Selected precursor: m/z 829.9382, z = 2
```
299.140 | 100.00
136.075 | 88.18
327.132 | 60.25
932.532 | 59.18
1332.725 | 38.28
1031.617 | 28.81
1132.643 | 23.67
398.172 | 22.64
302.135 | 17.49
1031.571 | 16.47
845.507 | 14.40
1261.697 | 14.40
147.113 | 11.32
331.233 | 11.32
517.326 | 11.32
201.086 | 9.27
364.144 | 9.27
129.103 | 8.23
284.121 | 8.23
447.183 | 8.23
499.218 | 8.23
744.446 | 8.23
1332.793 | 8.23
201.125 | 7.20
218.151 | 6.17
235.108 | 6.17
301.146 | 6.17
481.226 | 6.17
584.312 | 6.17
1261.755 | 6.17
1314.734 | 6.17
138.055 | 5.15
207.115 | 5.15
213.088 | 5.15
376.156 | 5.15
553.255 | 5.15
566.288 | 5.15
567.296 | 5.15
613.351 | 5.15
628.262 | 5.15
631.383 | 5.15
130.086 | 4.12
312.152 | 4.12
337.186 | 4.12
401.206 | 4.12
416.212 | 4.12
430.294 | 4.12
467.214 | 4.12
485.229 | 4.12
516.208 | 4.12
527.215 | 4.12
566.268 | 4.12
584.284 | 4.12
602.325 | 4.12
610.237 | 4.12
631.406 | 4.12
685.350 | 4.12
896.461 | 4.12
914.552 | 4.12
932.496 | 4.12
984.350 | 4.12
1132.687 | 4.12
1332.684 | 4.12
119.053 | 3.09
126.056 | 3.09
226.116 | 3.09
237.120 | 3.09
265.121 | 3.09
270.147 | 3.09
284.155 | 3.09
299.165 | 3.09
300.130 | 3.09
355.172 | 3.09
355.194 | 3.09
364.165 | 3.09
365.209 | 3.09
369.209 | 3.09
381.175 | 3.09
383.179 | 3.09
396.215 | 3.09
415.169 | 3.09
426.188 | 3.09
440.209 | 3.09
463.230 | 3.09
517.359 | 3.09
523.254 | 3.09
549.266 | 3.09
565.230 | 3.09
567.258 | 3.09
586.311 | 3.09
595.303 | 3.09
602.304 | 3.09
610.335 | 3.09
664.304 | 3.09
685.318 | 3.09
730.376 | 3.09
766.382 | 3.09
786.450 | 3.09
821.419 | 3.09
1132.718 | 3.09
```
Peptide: YYAETVSTLNSVLAK [very strong, 99%]
Elemental formula: C75H119N17O25 | Calculated mass: 1657.8563 Da | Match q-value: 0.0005
Ion assignments: 299.140 (a2); 136.075 (imm Y); 327.132 (b2); 932.532 (y9); 1332.725 (y13); 1031.617 (y10); 1132.643 (y11); 398.172 (b3); 302.135 (internal AET); 845.507 (y8); 1261.697 (y12); 147.113 (y1); 331.233 (y3); 517.326 (y5); 201.086 (internal AE); 129.103 (y1-H2O); 284.121 (internal AET-H2O); 499.218 (a4); 201.125 (y2-NH3); 218.151 (y2); 235.108 (internal YA); 1314.734 (y13-H2O); 628.262 (b5); 631.383 (y6); 130.086 (y1-NH3); 416.212 (internal STLN); 430.294 (y4); 527.215 (b4); 821.419 (parent-NH3²⁺)

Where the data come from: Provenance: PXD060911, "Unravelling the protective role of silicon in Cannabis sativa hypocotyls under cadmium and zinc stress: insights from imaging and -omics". Sample from Cannabis sativa. Sample conditions: material: hypocotyl; treatment: cadmium + silicon. Enzymatic digestion was performed using trypsin. Recorded with CID fragmentation (instrument: TripleTOF 6600).